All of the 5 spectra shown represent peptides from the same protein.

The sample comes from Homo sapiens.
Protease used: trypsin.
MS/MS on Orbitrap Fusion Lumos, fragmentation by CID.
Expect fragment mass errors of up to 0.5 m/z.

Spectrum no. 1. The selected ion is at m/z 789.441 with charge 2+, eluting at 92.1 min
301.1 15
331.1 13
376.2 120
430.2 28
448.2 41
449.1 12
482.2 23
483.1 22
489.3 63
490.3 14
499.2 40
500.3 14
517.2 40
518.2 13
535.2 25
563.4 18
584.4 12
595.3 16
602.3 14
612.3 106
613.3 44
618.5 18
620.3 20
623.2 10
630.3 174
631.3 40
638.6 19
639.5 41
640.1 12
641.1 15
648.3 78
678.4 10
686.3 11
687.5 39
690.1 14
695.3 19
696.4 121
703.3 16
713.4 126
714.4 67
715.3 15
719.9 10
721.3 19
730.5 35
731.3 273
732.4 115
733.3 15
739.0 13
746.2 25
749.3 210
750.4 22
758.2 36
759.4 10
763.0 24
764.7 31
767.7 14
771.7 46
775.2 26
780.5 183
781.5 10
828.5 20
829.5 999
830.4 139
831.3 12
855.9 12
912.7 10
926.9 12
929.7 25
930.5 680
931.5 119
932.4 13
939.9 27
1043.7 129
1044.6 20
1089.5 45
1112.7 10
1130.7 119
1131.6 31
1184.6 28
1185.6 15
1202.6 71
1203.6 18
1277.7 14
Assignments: 376.2 y1+ +K(+229.16), 489.3 y2+ +I, 829.5 y5+ +PNE, 930.5 y6+ +T, 1043.7 y7+ +L, 1130.7 y8+ +S, 639.5 y9++ +F, 696.4 y10++ +N, 448.2 b4+, 535.2 b5+ +S, 648.3 b6+ +L, 749.3 b7+ +T, 1089.5 b10+ +PNE, 1202.6 b11+ +I, 430.2 b4-H2O+, 517.2 b5-H2O+, 630.3 b6-H2O+, 731.3 b7-H2O+, 828.5 b8-H2O+, 1184.6 b11-H2O+, 620.3 a6+, 780.5 parent-H2O++, 449.1 b4+ isotope, 490.3 y2+ isotope, 750.4 b7+ isotope, 830.4 y5+ isotope, 931.5 y6+ isotope, 1044.6 y7+ isotope, 1131.6 y8+ isotope, 1203.6 b11+ isotope
ID: SVNFSLTPNEIK(+229.16) (prob. 0.99)

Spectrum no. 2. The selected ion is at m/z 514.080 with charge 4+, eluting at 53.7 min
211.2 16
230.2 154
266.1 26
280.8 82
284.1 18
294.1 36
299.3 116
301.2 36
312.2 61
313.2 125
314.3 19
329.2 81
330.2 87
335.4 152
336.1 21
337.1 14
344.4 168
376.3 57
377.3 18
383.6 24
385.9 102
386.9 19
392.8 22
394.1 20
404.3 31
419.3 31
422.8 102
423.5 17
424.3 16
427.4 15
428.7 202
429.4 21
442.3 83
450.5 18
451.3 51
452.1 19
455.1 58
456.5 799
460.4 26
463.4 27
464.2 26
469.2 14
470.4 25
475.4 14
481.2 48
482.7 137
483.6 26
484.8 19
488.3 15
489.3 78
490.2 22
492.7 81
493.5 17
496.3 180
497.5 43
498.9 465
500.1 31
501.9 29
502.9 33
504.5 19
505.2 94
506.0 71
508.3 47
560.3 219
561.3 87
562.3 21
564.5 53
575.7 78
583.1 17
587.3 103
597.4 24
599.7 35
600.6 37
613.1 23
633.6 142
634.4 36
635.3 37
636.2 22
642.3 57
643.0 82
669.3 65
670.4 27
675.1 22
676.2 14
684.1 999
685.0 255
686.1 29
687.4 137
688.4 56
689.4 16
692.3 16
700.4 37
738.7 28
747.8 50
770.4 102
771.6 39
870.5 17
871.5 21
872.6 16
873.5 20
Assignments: 376.3 y1+ +K(+229.16), 560.3 y3+ +PS, 280.8 y3++, 770.4 y5+ +PL, 385.9 y5++, 684.1 y9++, 456.5 y9+++, 330.2 b3+ +ESL, 687.4 b4+ +K(+229.16), 344.4 b4++, 498.9 b10+++, 633.6 b8-H2O++, 428.7 b6++ or b8+++, 377.3 y1+ isotope, 561.3 y3+ isotope, 688.4 b4+ isotope, 771.6 y5+ isotope
ID: ESLK(+229.16)PAAK(+229.16)PLPSK(+229.16) (prob. 0.99)

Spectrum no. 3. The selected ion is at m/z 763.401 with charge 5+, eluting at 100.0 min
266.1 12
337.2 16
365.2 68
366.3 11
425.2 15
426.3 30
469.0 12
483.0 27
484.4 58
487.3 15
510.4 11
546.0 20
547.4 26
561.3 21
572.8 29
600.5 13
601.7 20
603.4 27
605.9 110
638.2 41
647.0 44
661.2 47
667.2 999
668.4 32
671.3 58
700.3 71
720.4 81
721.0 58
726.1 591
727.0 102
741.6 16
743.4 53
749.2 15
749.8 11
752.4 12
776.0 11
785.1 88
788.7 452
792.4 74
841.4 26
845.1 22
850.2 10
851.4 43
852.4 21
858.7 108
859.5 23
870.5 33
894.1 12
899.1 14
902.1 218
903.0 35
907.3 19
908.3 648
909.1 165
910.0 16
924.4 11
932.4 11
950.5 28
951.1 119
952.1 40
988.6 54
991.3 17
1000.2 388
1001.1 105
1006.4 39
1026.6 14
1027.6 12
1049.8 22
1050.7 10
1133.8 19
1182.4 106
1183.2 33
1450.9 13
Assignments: 603.4 y8++, 647.0 y9++ +S, 720.4 y10++ +F, 785.1 y11++ +E, 902.1 y13++ +SF, 1000.2 y15++ +PV, 667.2 y15+++, 1182.4 y19++, 788.7 y19+++, 851.4 b8+, 426.3 b8++, 483.0 b9++ +I, 726.1 b11++ +EK(+229.16), 908.3 b15++, 605.9 b15+++, 1006.4 b17++ +PV, 858.7 b14++ or y12++, 852.4 b8+ isotope
ID: SSHLPTEVIEK(+229.16)PPAVPVSFEFSDAK(+229.16)DENER (prob. 0.99)

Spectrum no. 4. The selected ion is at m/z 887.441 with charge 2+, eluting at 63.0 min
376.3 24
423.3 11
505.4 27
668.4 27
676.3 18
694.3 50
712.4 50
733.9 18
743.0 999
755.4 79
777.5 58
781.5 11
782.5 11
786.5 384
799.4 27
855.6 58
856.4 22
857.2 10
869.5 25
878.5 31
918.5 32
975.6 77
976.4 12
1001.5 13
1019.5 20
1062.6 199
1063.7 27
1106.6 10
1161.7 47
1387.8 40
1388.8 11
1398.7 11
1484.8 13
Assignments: 376.3 y1+ +K(+229.16), 505.4 y2+ +E, 668.4 y3+ +Y, 755.4 y4+ +S, 918.5 y5+ +Y, 975.6 y6+ +G, 1062.6 y7+ +S, 1161.7 y8+ +V, 1387.8 y10+ +PE, 743.0 y11++ +P, 786.5 y12++ +S, 712.4 b7+, 799.4 b8+ +S, 856.4 b9+ +G, 1019.5 b10+ +Y, 1106.6 b11+ +S, 1398.7 b13+ +YE, 777.5 y12-H2O++, 781.5 b8-H2O+, 1001.5 b10-H2O+, 878.5 parent-H2O++, 976.4 y6+ isotope, 1063.7 y7+ isotope, 1388.8 y10+ isotope
ID: TTSPPEVSGYSYEK(+229.16) (prob. 0.99)

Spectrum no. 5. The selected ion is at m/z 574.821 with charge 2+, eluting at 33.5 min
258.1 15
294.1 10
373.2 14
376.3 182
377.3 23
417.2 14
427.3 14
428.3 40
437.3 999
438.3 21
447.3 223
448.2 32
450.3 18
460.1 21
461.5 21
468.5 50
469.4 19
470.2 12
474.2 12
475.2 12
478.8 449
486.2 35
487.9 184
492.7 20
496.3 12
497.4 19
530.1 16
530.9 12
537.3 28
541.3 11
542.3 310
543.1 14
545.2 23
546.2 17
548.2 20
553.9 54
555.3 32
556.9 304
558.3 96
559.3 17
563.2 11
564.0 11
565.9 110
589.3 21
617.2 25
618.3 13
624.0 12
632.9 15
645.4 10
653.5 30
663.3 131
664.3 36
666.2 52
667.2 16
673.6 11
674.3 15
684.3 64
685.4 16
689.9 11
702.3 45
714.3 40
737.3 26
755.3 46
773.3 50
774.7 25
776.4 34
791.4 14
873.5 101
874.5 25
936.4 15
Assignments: 376.3 y1+ +K(+229.16), 447.3 y2+ +A, 663.3 y4+ +SE, 776.4 y5+ +L, 873.5 y6+ +P, 437.3 y6++, 487.9 y7++ +T, 486.2 b5+, 702.3 b7+ +SE, 773.3 b8+ +A, 558.3 y3-H2O+, 478.8 y7-H2O++, 555.3 b6-H2O+, 684.3 b7-H2O+, 755.3 b8-H2O+, 565.9 parent-H2O++, 377.3 y1+ isotope, 448.2 y2+ isotope, 664.3 y4+ isotope, 685.4 b7-H2O+ isotope, 874.5 y6+ isotope
ID: SSTPLSEAK(+229.16) (prob. 0.99)

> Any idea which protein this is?
Microtubule-associated protein 1B (MAP1B, P46821).